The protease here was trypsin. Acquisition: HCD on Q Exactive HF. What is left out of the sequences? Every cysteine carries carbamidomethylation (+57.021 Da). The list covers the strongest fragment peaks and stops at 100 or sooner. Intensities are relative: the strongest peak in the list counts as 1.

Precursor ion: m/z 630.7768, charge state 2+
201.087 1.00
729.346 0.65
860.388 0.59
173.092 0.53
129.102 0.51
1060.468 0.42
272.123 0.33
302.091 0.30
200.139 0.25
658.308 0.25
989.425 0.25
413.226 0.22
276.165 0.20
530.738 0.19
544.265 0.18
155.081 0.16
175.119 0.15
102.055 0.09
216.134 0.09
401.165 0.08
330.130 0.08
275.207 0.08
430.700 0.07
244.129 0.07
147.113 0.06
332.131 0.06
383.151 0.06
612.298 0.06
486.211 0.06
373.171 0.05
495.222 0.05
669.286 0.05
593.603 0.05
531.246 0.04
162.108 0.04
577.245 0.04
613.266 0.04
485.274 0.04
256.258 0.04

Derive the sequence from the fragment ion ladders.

At charge 2+, a precursor m/z of 630.7768 gives a neutral mass of 1259.539 Da.

y series read C-terminus first; origin at water plus a proton (19.018):
y1 175.119: +156.101 = R
y2 276.165: +101.046 = T
y3 413.226: +137.061 = H
y4 544.265: +131.039 = M
y5 658.308: +114.043 = N
y6 729.346: +71.038 = A
y7 860.388: +131.042 = M
y8 989.425: +129.037 = E
y9 1060.468: +71.043 = A
The whole peptide (MH+) lies 200.08 above the last y ion, matching a gap (could be A + E, in either order)

In the b series, reading runs from the N-terminus and begins at a proton (1.007):
b2 201.087: +200.080 = a gap (could be A + E, in either order)
b3 272.123: +71.036 = A
b4 401.165: +129.042 = E

Sequence with mass gaps: <200.080>AEMANMHTR.

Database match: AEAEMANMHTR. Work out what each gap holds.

AE weighs 200.080, for the gap of 200.080.
The whole peptide comes to 1259.539 Da, against 1259.539 measured.

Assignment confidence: very high, 99%
Assigned peaks:
m/z 102.055: Imm-E
m/z 173.092: a2
m/z 175.119: y1
m/z 201.087: b2
m/z 244.129: a3
m/z 272.123: b3
m/z 276.165: y2
m/z 330.130: internal EAE
m/z 373.171: a4
m/z 383.151: b4-18
m/z 401.165: b4
m/z 413.226: y3
m/z 430.700: y7^2+
m/z 486.211: y8-18^2+
m/z 495.222: y8^2+
m/z 530.738: y9^2+
m/z 544.265: y4
m/z 658.308: y5
m/z 729.346: y6
m/z 860.388: y7
m/z 989.425: y8
m/z 1060.468: y9